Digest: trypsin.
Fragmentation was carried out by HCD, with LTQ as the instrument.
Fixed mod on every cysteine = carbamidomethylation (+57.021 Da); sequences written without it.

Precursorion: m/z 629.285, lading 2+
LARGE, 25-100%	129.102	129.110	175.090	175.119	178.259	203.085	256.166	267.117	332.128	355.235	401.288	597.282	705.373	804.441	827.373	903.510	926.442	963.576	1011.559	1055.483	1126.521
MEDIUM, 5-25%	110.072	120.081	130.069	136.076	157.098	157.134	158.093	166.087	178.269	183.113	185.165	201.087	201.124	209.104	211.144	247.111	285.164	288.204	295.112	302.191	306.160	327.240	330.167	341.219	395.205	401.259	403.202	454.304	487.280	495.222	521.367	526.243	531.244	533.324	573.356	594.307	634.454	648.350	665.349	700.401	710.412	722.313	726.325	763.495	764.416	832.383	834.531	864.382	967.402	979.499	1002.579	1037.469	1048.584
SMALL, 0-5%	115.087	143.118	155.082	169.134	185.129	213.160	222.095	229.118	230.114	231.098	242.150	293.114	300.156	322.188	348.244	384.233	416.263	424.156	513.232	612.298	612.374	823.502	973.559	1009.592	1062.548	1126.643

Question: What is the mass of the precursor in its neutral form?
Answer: Using (m/z − 1.00728) × 2, the mass is 1256.555 Da.

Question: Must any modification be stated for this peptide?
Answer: No, none to report.

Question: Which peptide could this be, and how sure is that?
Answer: MAEVTEAMGYR 0.99

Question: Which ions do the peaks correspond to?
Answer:
ion	m/z
y7	827.373
y8	926.442
b3	332.128
y1	175.119
y9	1055.483
b2	203.085
a2	175.090
y5	597.282
y10	1126.521
y6	726.325
y4	526.243
y3	395.205
imm(Y)	136.076
y1-NH3	158.093
internal EVT	330.167
y9-H2O	1037.469
internal AEV	300.156

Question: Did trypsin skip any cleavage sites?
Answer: No.

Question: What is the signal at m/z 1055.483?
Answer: Assignment for m/z 1055.483: y9, i.e. the last 9 residues (EVTEAMGYR), charge 1+.